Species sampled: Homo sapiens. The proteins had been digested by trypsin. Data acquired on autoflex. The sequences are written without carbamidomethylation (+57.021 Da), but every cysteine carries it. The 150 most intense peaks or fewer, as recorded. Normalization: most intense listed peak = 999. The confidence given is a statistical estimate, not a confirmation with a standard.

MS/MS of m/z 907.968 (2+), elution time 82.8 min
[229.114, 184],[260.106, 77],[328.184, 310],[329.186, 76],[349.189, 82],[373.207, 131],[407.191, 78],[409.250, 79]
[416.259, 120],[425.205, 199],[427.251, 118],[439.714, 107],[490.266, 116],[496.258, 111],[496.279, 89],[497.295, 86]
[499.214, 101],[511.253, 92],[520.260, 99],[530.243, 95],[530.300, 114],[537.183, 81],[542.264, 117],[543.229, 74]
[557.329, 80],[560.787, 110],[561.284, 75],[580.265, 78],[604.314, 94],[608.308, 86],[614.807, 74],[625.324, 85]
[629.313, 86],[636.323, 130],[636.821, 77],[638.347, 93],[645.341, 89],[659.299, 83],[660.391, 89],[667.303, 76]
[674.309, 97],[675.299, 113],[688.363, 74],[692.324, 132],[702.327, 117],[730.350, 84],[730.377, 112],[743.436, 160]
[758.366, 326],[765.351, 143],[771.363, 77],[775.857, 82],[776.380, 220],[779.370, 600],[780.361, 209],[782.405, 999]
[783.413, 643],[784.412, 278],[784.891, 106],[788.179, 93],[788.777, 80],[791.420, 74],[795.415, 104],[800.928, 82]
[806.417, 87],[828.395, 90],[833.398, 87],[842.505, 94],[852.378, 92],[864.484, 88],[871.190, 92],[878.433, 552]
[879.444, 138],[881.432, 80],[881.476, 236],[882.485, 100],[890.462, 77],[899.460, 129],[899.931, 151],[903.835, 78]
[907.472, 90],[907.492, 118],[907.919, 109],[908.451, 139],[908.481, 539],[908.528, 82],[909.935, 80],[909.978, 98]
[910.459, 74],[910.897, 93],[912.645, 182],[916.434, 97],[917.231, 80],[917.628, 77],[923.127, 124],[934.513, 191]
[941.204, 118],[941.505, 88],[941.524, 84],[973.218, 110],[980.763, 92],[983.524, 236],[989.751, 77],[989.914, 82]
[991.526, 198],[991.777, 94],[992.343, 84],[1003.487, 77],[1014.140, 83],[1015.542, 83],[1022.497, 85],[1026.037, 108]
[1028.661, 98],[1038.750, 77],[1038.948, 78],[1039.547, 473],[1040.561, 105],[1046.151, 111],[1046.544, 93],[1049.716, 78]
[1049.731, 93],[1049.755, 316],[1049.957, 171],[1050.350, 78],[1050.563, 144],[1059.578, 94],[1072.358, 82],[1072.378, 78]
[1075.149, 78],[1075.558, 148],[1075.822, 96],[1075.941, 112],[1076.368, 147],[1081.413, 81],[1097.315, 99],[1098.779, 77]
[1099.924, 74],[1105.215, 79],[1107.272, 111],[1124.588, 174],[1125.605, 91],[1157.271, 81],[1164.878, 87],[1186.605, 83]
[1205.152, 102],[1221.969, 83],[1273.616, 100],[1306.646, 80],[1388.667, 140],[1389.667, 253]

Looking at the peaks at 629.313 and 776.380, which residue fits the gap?
The spacing comes out at 147.067. That corresponds to phenylalanine (F), residue mass 147.068.

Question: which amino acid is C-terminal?
Lysine (K).

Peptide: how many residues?
16 residues long.

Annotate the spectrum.
425.205 [y3+ +DYK], 782.405 [y6+ +PFL], 881.476 [y7+ +V], 1039.547 [y9+ +GT], 1186.605 [y10+ +F], 1273.616 [y11+ +S], 1388.667 [y12+ +D], 229.114 [b2+ +LD], 328.184 [b3+ +V], 427.251 [b4+ +V], 629.313 [b6+ +DS], 776.380 [b7+ +F], 833.398 [b8+ +G], 407.191 [y3-H2O+], 1022.497 [y9-NH3+], 784.891 [y14-H2O++], 409.250 [b4-H2O+], 758.366 [b7-H2O+], 916.434 [b9-H2O+], 899.460 [precursor-NH3++], 329.186 [b3+ iso1], 783.413 [y6+ iso1], 784.412 [y6+ iso2], 882.485 [y7+ iso1]

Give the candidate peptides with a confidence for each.
LDVVDSFGTVPFLDYK
P(correct): 99%
Competing matches: none close